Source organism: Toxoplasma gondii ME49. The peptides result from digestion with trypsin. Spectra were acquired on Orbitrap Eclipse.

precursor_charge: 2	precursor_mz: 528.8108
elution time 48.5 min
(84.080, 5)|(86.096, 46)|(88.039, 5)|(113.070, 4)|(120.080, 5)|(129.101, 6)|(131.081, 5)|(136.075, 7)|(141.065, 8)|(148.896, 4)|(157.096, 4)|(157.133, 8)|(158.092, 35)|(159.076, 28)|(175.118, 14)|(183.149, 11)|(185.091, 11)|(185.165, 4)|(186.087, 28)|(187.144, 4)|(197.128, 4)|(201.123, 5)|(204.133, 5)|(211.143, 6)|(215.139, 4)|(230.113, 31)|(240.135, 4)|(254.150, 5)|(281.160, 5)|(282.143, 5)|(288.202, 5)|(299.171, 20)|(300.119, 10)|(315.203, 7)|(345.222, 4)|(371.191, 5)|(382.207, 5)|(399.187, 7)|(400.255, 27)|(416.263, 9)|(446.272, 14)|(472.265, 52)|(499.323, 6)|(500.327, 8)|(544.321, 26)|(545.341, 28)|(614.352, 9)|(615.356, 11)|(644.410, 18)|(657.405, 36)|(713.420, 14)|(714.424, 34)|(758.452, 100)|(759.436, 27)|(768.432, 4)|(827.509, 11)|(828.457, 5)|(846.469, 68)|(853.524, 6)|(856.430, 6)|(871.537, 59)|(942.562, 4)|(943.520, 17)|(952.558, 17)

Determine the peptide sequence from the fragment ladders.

At charge 2+, a precursor m/z of 528.8108 gives a neutral mass of 1055.607 Da.

y fragments, read from the C-terminus, starting with one water and one proton (19.018):
y1 175.118: +156.100 = R
y2 288.202: +113.084 = L/I
y3 416.263: +128.061 = Q
y4 544.321: +128.058 = Q
y5 657.405: +113.084 = L/I
y6 758.452: +101.047 = T
y7 871.537: +113.085 = L/I
y8 942.562: +71.025 = A
Intact peptide (MH+) less the final y ion: 114.05 = N

b series, read from the N-terminus, beginning at a proton (1.007):
b2 186.087: +185.080 = a gap that fits A + N, or G + Q (order open)
b3 299.171: +113.084 = L/I

The matched peptide is NALTLQQLR, calculated mass 1055.609 Da. Caveat: nothing in these steps tells L from I.

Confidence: secure
Marked peaks:
  86.096 imm(L/I)
  158.092 a_2
  175.118 y_1
  186.087 b_2
  187.144 int(LT-CO)
  197.128 int(LT-H2O)
  215.139 int(LT)
  281.160 b_3-H2O
  282.143 b_3-NH3
  288.202 y_2
  299.171 b_3
  382.207 b_4-H2O
  416.263 y_3
  544.321 y_4
  657.405 y_5
  758.452 y_6
  853.524 y_7-H2O
  871.537 y_7
  942.562 y_8